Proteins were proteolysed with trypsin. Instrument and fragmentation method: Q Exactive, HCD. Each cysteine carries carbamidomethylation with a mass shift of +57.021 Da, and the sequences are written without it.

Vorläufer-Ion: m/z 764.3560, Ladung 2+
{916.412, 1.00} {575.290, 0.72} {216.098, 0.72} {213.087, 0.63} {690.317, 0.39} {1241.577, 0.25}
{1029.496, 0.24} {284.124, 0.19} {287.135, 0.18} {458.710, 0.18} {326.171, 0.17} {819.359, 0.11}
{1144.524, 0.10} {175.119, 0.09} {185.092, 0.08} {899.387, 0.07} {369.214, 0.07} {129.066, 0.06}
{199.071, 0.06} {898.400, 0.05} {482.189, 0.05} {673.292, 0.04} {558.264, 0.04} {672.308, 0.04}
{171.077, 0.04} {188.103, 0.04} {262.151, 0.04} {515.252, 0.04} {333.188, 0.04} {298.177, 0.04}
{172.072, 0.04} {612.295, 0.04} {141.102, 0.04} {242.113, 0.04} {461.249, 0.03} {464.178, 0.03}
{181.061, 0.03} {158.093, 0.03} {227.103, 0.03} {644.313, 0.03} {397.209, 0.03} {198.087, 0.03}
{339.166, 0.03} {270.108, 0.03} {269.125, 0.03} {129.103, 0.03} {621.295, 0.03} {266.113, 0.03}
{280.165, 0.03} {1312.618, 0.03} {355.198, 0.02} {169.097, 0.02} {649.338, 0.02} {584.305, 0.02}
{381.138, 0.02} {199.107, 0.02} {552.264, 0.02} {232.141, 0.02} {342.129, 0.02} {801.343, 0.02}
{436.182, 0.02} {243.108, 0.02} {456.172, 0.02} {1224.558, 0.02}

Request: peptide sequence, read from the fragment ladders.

The precursor ion (m/z 764.3560, charge 2+) has a neutral mass of 1526.697 Da.

y series, C-terminal residue first, counted from water plus a proton (19.018):
y1 175.119: +156.101 = R
y2 262.151: +87.032 = S
y3 333.188: +71.037 = A
y4 461.249: +128.061 = Q
y5 575.290: +114.041 = N
y6 690.317: +115.027 = D
y7 819.359: +129.042 = E
y8 916.412: +97.053 = P
y9 1029.496: +113.084 = L/I
y10 1144.524: +115.028 = D
y11 1241.577: +97.053 = P
y12 1312.618: +71.041 = A
What remains between the final y ion and the whole peptide (MH+)? 215.09 = possibly N + T, or Q + S

Reading the b ions from the N-terminus, with a proton (1.007) as the start:
b2 216.098: +215.091 = possibly N + T, or Q + S
b3 287.135: +71.037 = A
b 612.295: +325.160 = a gap (residues unknown)

What the steps support is [215.091 Da]APDLPEDNQASR; they leave the rest open. Any L could be I.

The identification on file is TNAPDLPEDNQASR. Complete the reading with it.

215.091 Da is TN, whose residues add up to 215.091.
Calculated mass 1526.696 Da; observed 1526.697 Da.

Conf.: almost certain, 99%
Peak annotations:
175.119: y1
262.151: y2
333.188: y3
461.249: y4
575.290: y5
690.317: y6
819.359: y7
916.412: y8
458.710: y8++
1029.496: y9
515.252: y9++
1144.524: y10
1241.577: y11
621.295: y11++
1312.618: y12
216.098: b2
287.135: b3
612.295: b6
158.093: y1-NH3
558.264: y5-NH3
672.308: y6-H2O
673.292: y6-NH3
801.343: y7-H2O
898.400: y8-H2O
899.387: y8-NH3
1224.558: y11-NH3
198.087: b2-H2O
199.071: b2-NH3
269.125: b3-H2O
270.108: b3-NH3
482.189: b5-NH3
188.103: a2
584.305: a6
141.102: AP-CO internal
169.097: AP internal
185.092: PD-CO internal
199.107: PE-CO internal
213.087: PD internal
227.103: PE internal
243.108: NQ internal
284.124: APD internal
326.171: PDL internal
342.129: PED internal
397.209: APDL internal
456.172: PEDN internal
552.264: PDLPE internal